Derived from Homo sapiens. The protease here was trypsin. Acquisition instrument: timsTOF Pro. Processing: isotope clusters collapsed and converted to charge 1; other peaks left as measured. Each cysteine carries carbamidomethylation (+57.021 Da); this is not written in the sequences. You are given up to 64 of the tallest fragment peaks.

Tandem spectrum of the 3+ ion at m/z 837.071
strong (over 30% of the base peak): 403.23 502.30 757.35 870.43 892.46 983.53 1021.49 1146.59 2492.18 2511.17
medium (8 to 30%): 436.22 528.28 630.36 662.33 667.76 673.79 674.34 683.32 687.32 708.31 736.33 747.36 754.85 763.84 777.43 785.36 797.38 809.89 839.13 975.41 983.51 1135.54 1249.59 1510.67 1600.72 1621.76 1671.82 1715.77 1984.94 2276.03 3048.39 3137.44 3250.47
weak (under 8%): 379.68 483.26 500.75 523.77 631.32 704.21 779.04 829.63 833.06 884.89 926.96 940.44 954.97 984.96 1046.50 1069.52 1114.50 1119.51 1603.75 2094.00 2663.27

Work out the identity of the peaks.
403.23	y4
502.30	y5
630.36	y6
777.43	y7
892.46	y8
1021.49	y9
1135.54	y10
1249.59	y11
763.84	y13++
757.35	b7
870.43	b8
983.51	b9
1146.59	b10
940.44	b16++
754.85	y13-H2O++
1621.76	y14-H2O
483.26	b9-H2O++
1600.72	b14-NH3
1715.77	b15-NH3

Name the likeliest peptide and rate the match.
TSRPEN[Deamidated]AIIYNNNEDFQVGQAK
Probability: 0.90

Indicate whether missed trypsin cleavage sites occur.
No missed cleavages.

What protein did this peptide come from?
Transketolase (TKT, P29401), residues 472 to 493.

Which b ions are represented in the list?
b7, b8, b9, b10 and b16.

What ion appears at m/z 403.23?
m/z 403.23 is identified as y4, representing the last 4 residues (GQAK), charge 1+.